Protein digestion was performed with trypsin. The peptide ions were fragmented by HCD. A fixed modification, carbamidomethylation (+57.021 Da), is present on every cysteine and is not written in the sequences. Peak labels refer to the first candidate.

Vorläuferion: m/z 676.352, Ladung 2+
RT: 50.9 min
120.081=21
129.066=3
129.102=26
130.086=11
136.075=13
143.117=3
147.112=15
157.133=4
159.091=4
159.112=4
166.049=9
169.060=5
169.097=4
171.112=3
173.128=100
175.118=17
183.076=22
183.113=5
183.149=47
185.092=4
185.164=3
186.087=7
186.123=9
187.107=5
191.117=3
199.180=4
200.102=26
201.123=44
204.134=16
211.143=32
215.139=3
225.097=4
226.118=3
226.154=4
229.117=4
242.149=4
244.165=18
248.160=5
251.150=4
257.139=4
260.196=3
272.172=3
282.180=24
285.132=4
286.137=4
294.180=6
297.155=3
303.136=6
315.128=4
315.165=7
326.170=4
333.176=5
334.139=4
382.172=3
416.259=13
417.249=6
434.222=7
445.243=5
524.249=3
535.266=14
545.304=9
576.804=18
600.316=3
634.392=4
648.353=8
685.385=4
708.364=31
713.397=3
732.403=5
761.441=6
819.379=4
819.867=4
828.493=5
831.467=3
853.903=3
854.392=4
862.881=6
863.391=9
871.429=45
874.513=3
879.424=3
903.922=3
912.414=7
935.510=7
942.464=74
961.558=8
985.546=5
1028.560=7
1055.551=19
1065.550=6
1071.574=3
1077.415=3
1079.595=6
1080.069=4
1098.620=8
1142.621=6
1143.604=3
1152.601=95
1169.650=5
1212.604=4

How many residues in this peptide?
Residues: 12.

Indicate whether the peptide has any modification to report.
No, nothing to report.

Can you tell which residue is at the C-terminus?
R = arginine.

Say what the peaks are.
y1 +R = 175.118; y4 +AAV = 416.259; y5 +E = 545.304; y6 +Y = 708.364; y7 +Y = 871.429; y8 +A = 942.464; y9 +L = 1055.551; y10 +P = 1152.601; y10(2+) = 576.804; b2 +AQ = 200.102; b3 +P = 297.155; b2-NH3 = 183.076; internal-AAV = 242.149; internal-PLA = 282.180; internal-PLAY = 445.243; immonium Y = 136.075

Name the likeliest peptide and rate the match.
AQPLAYYEAAVR
Posterior probability: 0.99

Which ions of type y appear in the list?
y1, y4, y5, y6, y7, y8, y9 and y10.

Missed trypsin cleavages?
The peptide contains none.

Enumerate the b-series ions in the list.
b2 and b3.

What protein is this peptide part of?
Pseudouridylate synthase RPUSD2 (RPUSD2, Q8IZ73), residues 172 to 183.